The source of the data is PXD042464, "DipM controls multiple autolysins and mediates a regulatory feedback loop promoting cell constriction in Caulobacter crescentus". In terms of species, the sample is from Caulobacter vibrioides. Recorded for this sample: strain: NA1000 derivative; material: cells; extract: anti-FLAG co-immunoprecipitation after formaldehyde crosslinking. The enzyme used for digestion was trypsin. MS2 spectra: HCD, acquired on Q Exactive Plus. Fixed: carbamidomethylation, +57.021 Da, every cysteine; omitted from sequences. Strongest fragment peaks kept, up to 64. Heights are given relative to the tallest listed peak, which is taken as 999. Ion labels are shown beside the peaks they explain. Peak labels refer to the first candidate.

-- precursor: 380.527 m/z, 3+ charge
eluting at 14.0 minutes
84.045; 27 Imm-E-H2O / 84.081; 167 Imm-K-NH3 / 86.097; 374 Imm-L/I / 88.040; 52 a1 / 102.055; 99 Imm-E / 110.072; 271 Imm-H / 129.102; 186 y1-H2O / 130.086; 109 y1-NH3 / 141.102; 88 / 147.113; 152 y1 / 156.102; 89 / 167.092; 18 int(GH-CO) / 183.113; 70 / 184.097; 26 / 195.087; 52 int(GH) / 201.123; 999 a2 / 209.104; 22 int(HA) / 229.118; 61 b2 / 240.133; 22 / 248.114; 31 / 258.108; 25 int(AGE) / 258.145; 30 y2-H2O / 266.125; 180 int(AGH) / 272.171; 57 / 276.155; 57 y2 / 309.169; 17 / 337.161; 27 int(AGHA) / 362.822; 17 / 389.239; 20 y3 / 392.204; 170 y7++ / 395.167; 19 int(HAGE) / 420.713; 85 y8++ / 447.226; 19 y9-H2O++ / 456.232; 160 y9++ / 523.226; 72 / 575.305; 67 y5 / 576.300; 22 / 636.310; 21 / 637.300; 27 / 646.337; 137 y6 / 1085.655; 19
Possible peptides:
1. DIAGHAGEIEK 0.99
Chemical formula: C48H78N14O18 | Monoisotopic mass: 1138.5619 Da | Intensity explained: 86% | Backbone bonds with an ion: 8 of 10 | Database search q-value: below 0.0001 | Source protein: Valine--tRNA ligase (valS, Q9A8N3) | Position in protein: 849-859 | Protein's organism: Caulobacter vibrioides | Order taken from the database: D1-I2, G7-E8